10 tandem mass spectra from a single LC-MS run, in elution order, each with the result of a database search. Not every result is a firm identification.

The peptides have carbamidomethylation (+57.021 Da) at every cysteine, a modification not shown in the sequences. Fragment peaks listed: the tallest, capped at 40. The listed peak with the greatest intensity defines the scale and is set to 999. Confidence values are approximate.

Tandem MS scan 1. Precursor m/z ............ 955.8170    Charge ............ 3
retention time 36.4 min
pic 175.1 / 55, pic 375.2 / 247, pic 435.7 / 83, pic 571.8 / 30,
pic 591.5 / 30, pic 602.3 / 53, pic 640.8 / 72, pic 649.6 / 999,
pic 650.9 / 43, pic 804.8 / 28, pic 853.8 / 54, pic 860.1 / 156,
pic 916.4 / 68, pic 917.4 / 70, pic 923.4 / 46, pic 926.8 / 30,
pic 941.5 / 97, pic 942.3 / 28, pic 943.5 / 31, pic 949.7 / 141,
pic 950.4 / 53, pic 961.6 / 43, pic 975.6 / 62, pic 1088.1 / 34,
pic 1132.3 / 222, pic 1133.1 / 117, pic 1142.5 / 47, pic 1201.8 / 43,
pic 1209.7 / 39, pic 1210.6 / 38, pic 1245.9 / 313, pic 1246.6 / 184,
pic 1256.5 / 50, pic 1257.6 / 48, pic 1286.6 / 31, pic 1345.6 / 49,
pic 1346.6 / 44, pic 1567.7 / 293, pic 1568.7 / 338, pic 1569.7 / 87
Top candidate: ASEASRPIMAQNPVDAPGRPEVTDVTR picked at isotope +1, strong
Interpreted peaks: y1 +R at 175.1; y3 +VT at 375.2; y8 at 916.4; y15++ at 804.8; y18++ +AQN at 961.6; y21++ +PIM at 1132.3; b6 at 602.3; b9 +PIM at 943.5; b11 +AQ at 1142.5; b11++ at 571.8; b12 +N at 1256.5; b15 +PVD at 1567.7; b21++ at 1088.1; b24++ +VTD at 1245.9; b26++ +VT at 1345.6; y24+++ or b17-NH3++ at 860.1; parent-H2O+++ at 949.7; b12 M+1 at 1257.6; b15 M+1 at 1568.7

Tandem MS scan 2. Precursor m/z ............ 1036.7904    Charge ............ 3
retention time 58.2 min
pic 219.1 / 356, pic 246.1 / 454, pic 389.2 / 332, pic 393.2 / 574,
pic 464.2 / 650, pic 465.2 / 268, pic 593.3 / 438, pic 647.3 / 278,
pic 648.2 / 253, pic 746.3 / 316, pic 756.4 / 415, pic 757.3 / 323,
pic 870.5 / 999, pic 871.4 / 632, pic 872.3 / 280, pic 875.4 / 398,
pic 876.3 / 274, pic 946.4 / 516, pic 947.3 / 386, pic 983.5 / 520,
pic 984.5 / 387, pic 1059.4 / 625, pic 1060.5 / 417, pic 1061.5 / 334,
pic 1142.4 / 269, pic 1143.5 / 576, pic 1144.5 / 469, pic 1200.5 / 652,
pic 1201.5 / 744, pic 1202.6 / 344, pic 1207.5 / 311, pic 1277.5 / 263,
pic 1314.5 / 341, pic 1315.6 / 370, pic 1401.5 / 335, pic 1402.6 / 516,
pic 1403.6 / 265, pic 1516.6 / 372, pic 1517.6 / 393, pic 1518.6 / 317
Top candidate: MKEEEVEALM(ox)AGQEDSN(deam)GCINYEAFVK, weak / MKEEEVEALM(ox)AGQEDSNGCINYEAFVK picked at isotope +1, very weak / MKEEEVEALM(ox)AGQEDSNGCIN(deam)YEAFVK, very weak / MKEEEVEALM(ox)AGQ(deam)EDSNGCINYEAFVK, very weak
Interpreted peaks under the best match: y2 +VK at 246.1; y3 +F at 393.2; y4 +A at 464.2; y5 +E at 593.3; y6 +Y at 756.4; y7 +N at 870.5; y9 +CI at 1143.5; y10 +G at 1200.5; y11 +N(deam) at 1315.6; y12 +S at 1402.6; y13 +D at 1517.6; b3 +MKE at 389.2; b5 +EE at 647.3; b6 +V at 746.3; b7 +E at 875.4; b8 +A at 946.4; b9 +L at 1059.4; b11 +M(ox)A at 1277.5; y8 or b18++ at 983.5; y4 M+1 at 465.2; y7 M+1 at 871.4; b7 M+1 at 876.3; b8 M+1 at 947.3; b9 M+1 at 1060.5; y9 M+1 at 1144.5; y12 M+1 at 1403.6; y13 M+1 at 1518.6

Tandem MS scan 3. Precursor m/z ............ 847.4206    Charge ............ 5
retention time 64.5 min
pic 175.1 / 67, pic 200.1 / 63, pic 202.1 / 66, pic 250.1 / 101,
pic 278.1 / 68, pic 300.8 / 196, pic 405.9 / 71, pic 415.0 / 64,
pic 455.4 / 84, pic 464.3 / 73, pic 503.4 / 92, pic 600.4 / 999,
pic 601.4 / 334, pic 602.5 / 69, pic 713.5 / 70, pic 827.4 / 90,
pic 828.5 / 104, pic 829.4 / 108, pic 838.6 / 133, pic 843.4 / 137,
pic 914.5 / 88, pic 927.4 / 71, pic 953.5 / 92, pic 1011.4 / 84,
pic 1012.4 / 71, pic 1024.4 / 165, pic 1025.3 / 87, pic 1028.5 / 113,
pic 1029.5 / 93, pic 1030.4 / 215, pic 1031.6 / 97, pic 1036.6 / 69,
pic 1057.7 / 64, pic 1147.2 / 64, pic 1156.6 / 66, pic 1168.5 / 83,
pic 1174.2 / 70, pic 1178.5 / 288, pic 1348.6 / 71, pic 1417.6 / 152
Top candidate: QVKDNENVVNEYSSELEKHQLYIDETVNSNIPTNLR picked at isotope +1, weak / QVKDNENVVNEYSSELEKHQLYIDETVN(deam)SNIPTNLR, very weak / QVKDNENVVN(deam)EYSSELEKHQLYIDETVNSNIPTNLR, very weak / QVKDNENVVNEYSSELEKHQ(deam)LYIDETVNSNIPTNLR, very weak
Interpreted peaks under the best match: y1 +R at 175.1; y3++ +NL at 202.1; y4 +T at 503.4; y5 +P at 600.4; y5++ at 300.8; y6 +I at 713.5; y7 +N at 827.4; y8 +S at 914.5; y9 +N at 1028.5; b7 at 828.5; b7++ at 415.0; b8 +V at 927.4; b8++ at 464.3; y9-NH3 at 1011.4; b8-H2O++ at 455.4; a2 at 200.1; b24-H2O+++ or b24-NH3+++ at 953.5; y5 M+1 at 601.4; y9 M+1 at 1029.5

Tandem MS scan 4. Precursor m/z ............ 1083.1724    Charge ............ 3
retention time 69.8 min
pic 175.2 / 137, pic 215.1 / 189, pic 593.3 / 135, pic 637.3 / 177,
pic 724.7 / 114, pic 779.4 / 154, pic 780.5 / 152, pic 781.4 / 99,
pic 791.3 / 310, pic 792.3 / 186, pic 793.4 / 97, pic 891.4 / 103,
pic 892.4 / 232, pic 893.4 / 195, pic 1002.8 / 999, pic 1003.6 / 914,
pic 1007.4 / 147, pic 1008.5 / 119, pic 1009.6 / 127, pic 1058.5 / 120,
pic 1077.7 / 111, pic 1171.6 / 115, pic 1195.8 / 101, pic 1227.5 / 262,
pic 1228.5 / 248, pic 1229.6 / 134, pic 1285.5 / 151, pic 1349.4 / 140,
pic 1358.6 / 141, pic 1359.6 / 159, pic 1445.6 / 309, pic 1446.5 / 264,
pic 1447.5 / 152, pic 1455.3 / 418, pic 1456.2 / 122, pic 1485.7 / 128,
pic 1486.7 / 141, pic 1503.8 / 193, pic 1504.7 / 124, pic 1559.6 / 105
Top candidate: KNGLMDHEDFRACLISMGYDLGEAEFAR picked at isotope +2, moderate / KN(deam)GLMDHEDFRACLISMGYDLGEAEFAR picked at isotope +1, very weak
The 1 Da shift has two readings: isotope or deamidation.
Interpreted peaks under the best match: y1 +R at 175.2; y5 at 593.3; y7 +GE at 779.4; y8 +L at 892.4; y9 +D at 1007.4; y11 +GY at 1227.5; y12 +M at 1358.6; y13 +S at 1445.6; y27++ at 1559.6; a2 at 215.1; y9 M+1 at 1008.5; y11 M+1 at 1228.5; y13 M+1 at 1446.5

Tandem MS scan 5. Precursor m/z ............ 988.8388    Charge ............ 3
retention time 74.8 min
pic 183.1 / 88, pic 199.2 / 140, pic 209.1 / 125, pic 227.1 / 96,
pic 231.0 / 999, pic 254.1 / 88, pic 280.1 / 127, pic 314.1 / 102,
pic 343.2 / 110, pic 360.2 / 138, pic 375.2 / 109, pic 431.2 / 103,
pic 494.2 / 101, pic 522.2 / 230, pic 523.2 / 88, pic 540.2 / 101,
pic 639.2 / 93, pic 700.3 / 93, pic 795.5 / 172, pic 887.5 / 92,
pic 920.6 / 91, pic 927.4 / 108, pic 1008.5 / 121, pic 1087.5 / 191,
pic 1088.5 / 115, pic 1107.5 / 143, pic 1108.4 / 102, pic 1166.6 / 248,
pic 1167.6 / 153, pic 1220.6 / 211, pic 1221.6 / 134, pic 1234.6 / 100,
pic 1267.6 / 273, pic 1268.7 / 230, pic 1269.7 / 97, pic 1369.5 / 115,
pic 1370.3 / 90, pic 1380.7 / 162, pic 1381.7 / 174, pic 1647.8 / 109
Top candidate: EPPSFVQKPDPM(ox)DVLTGTNVTFTSIVK picked at isotope +1, weak / EPPSFVQKPDPM(ox)DVLTGTN(deam)VTFTSIVK, very weak / EPPSFVQKPDP(ox)MDVLTGTN(deam)VTFTSIVK, very weak / EPPSFVQ(deam)KPDPM(ox)DVLTGTNVTFTSIVK, very weak
Interpreted peaks under the best match: y7 at 795.5; y9 +NV at 1008.5; y11 +GT at 1166.6; y12 +T at 1267.6; y13 +L at 1380.7; b2 +EP at 227.1; b2-H2O at 209.1; b5-H2O at 540.2; b6-H2O at 639.2; b10-H2O at 1107.5; y25++ or b12 at 1369.5; b10-H2O M+1 at 1108.4; y11 M+1 at 1167.6; y12 M+1 at 1268.7; y13 M+1 at 1381.7

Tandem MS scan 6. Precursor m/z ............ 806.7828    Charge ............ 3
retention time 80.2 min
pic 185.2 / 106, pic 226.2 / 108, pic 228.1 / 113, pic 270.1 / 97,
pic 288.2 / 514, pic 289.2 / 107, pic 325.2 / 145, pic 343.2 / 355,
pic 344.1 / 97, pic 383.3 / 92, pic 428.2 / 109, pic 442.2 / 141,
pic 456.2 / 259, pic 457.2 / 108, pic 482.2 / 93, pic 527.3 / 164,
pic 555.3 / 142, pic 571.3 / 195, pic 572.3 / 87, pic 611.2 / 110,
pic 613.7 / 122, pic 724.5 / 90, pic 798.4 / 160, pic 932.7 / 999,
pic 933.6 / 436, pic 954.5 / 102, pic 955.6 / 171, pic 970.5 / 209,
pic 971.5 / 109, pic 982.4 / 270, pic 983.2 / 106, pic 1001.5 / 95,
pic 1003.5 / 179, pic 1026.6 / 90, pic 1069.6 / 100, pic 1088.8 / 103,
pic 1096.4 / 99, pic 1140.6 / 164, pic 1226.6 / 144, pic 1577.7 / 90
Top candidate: (fo)-AKDIVPGDIVEIAVGDKVPADIR, weak / AK(fo)DIVPGDIVEIAVGDKVPADIR, very weak
Too few site-determining ions to place the modification firmly.
Interpreted peaks under the best match: y2 +IR at 288.2; y5 +PAD at 571.3; y7 +KV at 798.4; y9 +GD at 970.5; y10 +V at 1069.6; y11 +A at 1140.6; y18++ at 932.7; y19++ +V at 982.4; y21++ +DI at 1096.4; b2 +(fo)-AK at 228.1; b3 +D at 343.2; b4 +I at 456.2; b5 +V at 555.3; y2-H2O at 270.1; b3-H2O at 325.2; a4 at 428.2; a5 at 527.3; y5 M+1 at 572.3; y9 M+1 at 971.5

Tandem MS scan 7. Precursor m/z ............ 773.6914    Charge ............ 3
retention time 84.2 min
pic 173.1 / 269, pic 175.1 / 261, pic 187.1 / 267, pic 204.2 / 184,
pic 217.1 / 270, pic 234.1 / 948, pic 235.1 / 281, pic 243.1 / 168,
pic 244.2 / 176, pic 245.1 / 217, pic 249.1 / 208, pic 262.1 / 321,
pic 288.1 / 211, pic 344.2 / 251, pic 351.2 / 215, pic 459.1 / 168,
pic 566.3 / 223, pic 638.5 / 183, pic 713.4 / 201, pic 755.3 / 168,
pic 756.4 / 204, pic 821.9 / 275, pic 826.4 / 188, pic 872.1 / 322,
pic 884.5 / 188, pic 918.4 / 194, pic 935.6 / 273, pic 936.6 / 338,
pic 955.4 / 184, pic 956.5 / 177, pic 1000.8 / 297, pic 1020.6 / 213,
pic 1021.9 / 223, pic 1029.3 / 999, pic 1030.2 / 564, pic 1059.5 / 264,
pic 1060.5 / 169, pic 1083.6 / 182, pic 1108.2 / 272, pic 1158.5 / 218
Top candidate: NFGEEVDDESLKELFSQFGK picked at isotope +1, very weak
Interpreted peaks: y2 +GK at 204.2; y3 +F at 351.2; y5 +SQ at 566.3; y6 +F at 713.4; y7 +L at 826.4; y8 +E at 955.4; y9 +K at 1083.6; y14++ at 821.9; y17++ +EEV at 1000.8; y18++ +G at 1029.3; b2 +NF at 262.1; y2-NH3 at 187.1; b2-H2O at 244.2; b2-NH3 at 245.1; a2 at 234.1

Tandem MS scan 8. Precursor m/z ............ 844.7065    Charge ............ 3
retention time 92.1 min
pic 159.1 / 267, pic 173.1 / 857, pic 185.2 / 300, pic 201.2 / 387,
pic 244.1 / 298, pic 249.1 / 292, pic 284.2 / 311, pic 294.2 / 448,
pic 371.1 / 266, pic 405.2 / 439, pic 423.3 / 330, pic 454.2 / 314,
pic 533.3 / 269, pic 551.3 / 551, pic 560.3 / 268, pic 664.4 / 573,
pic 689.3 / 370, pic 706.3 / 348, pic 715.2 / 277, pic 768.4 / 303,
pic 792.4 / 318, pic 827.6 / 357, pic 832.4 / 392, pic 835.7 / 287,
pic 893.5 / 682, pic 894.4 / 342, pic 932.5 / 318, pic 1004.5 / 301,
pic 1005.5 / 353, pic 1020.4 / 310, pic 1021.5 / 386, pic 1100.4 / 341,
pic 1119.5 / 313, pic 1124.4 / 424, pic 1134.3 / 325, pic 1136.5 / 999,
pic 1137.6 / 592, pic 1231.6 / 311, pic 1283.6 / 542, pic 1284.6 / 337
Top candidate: TVEGGSS(ph)SVFSMFDQTQIQEFK, very weak / TVEGGS(ph)SSVFSMFDQTQIQEFK, very weak / TVEGGSSS(ph)VFSMFDQTQIQEFK, very weak / TVEGGSSSVFS(ph)MFDQTQIQEFK, very weak
Too few site-determining ions to place the modification firmly.
Interpreted peaks under the best match: y2 +FK at 294.2; y3 +E at 423.3; y4 +Q at 551.3; y5 +I at 664.4; y6 +Q at 792.4; y7 +T at 893.5; y8 +Q at 1021.5; y9 +D at 1136.5; y10 +F at 1283.6; b2 +TV at 201.2; y4-H2O at 533.3; b11-H3PO4 at 1020.4; a2 at 173.1; y7 M+1 at 894.4; y9 M+1 at 1137.6; y10 M+1 at 1284.6

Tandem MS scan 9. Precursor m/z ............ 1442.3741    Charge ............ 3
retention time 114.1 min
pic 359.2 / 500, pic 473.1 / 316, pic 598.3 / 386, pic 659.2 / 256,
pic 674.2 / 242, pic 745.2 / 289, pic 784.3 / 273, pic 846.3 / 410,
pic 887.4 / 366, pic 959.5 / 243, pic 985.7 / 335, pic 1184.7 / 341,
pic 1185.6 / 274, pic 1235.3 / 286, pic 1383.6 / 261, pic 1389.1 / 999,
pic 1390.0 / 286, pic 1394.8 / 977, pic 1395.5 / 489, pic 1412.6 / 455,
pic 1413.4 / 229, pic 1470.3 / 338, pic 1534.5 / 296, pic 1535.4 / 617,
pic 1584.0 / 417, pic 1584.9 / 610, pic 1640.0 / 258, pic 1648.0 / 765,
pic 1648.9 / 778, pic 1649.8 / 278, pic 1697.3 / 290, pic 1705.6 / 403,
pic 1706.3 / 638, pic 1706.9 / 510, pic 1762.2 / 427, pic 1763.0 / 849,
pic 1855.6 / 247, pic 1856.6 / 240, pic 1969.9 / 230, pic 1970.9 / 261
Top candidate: AAPFNNWLDGAVEDLQDVWLVHSVEETQSLLTAHDQFK picked at isotope +2, moderate / AAPFNNWLDGAVEDLQ(deam)DVWLVHSVEETQSLLTAHDQFK picked at isotope +1, very weak / AAPFNNWLDGAVEDLQDVWLVHSVEETQ(deam)SLLTAHDQFK picked at isotope +1, very weak
The 1 Da shift has two readings: isotope or deamidation.
Interpreted peaks under the best match: y5 at 674.2; y6 +A at 745.2; y7 +T at 846.3; y8 +L at 959.5; y17 at 1969.9; y17++ at 985.7; y20++ +WLV at 1184.7; y24++ at 1412.6; y26++ +ED at 1534.5; y27++ +V at 1584.0; y29++ +GA at 1648.0; y30++ +D at 1705.6; y31++ +L at 1762.2; b6-NH3 at 598.3; b7-NH3 or y20-H2O+++ at 784.3; b25-H2O++ or y36+++ at 1394.8; y17 M+1 at 1970.9

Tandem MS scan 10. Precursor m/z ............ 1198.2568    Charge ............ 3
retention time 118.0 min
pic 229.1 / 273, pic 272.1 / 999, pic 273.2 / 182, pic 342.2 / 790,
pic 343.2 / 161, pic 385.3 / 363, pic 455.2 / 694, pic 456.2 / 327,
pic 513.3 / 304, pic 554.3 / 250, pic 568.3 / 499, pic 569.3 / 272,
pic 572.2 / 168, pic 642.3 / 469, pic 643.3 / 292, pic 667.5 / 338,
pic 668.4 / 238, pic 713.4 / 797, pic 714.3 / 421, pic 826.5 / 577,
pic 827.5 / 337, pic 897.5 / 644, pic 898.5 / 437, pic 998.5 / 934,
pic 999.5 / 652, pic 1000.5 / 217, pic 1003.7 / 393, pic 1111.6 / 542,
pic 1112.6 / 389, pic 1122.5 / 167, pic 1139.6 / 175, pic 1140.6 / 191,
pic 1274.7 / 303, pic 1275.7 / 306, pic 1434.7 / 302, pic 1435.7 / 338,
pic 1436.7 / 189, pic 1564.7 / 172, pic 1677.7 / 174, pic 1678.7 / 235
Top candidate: DLILLVNDTAAVAYDPTEN(deam)ECYLTALAEQIPR, weak / DLILLVN(deam)DTAAVAYDPTENECYLTALAEQIPR, very weak / DLILLVNDTAAVAYDPTENECYLTALAEQIPR picked at isotope +1, very weak
Interpreted peaks under the best match: y2 +PR at 272.1; y3 +I at 385.3; y4 +Q at 513.3; y5 +E at 642.3; y6 +A at 713.4; y7 +L at 826.5; y8 +A at 897.5; y9 +T at 998.5; y10 +L at 1111.6; y11 +Y at 1274.7; y12 +C at 1434.7; y14 +N(deam)E at 1678.7; y17++ +PTE at 1003.7; b2 +DL at 229.1; b3 +I at 342.2; b4 +L at 455.2; b5 +L at 568.3; b6 +V at 667.5; b11 at 1139.6; b11-NH3 at 1122.5; y6 M+1 at 714.3; y7 M+1 at 827.5; y8 M+1 at 898.5; y9 M+1 at 999.5; y10 M+1 at 1112.6; y12 M+1 at 1435.7

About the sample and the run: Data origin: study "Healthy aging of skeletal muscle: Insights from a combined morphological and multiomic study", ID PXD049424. organism=Homo sapiens. Cryosections lysed in SDS buffer with sonication, reduced (TCEP), alkylated (IAA), S-Trap trypsin digestion; nano-LC C18 120 min gradient, DIA acquisition on Orbitrap with iRT standards; MaxQuant library-based LFQ. Sample details: material: skeletal muscle biopsy; clinical group: healthy (no neuromuscular disorder); extract: whole tissue protein lysate, tryptic digest. Proteolysis was carried out with trypsin. Setup: Orbitrap Fusion Lumos, HCD. MS2 resolution: low (0.5 m/z tolerance).